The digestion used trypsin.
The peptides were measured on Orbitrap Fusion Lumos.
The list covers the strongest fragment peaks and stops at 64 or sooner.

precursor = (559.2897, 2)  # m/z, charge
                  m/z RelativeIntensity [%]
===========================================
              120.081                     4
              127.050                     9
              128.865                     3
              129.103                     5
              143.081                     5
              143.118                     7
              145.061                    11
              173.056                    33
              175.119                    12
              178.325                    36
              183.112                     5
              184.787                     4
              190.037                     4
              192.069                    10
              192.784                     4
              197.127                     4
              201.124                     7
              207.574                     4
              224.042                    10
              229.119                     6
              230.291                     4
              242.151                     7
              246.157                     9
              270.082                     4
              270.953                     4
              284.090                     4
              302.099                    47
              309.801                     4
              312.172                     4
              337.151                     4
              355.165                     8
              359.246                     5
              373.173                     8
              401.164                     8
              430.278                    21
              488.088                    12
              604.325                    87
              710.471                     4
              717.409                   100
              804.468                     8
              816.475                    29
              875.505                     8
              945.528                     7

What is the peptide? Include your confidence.
1) GDEVLC[+71.0371]ALAR (99%)

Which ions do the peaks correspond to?
* 717.41 = y6
* 604.33 = y5
* 302.10 = b3
* 173.06 = b2
* 816.48 = y7
* 430.28 = y4
* 175.12 = y1
* 145.06 = a2
* 246.16 = y2
* 373.17 = a4
* 401.16 = b4
* 945.53 = y8
* 201.12 = internal-EV-CO
* 229.12 = internal-EV
* 284.09 = b3-H2O

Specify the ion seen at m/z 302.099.
The peak at m/z 302.099 is the ion b3, which here means the first 3 residues (GDE), charge 1+.

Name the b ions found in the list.
b2, b3 and b4.

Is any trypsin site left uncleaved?
No missed cleavages.

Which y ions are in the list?
y1, y2, y4, y5, y6, y7 and y8.